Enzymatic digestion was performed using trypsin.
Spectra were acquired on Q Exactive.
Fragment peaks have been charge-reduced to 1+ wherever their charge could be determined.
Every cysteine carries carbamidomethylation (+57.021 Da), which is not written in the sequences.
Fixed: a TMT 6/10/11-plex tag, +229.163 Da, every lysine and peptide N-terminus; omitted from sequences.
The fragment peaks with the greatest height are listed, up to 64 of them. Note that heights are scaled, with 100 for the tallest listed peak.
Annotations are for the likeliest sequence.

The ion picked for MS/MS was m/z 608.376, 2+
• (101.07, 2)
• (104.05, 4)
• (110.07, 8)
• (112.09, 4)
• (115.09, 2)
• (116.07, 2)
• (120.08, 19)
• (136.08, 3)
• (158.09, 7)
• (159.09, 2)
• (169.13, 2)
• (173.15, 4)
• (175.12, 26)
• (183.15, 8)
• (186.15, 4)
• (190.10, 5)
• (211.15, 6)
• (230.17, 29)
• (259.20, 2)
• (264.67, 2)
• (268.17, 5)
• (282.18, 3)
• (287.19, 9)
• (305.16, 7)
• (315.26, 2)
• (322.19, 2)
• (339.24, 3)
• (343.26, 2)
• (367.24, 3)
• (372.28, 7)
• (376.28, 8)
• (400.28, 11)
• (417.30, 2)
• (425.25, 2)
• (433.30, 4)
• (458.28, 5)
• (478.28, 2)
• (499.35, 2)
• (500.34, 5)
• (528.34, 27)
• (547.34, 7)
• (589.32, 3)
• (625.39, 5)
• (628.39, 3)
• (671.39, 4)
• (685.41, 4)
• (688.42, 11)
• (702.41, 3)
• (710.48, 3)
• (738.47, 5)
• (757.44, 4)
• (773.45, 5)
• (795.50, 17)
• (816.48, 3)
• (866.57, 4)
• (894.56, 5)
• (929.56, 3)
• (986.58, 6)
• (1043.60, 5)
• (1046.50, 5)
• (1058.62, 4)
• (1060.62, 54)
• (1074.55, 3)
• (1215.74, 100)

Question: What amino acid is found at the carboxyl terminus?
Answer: Arginine [R].

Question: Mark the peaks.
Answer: 175.12 = y1, 322.19 = y2, 478.28 = y4, 688.42 = y6, 816.48 = y7, 929.56 = y8, 287.19 = b1, 400.28 = b2, 528.34 = b3, 625.39 = b4, 738.47 = b5, 795.50 = b6, 894.56 = b7, 158.09 = y1-NH3, 305.16 = y2-NH3, 671.39 = y6-NH3, 259.20 = a1, 372.28 = a2, 500.34 = a3, 710.48 = a5, 866.57 = a7, 1215.74 = precursor, 268.17 = internal-PLG, 367.24 = internal-PLGV, 101.07 = immonium Q, 112.09 = immonium R-NH3, 120.08 = immonium F, 230.17 = tag ion

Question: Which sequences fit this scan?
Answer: GLQPLGVFR
Confidence in the match: 99%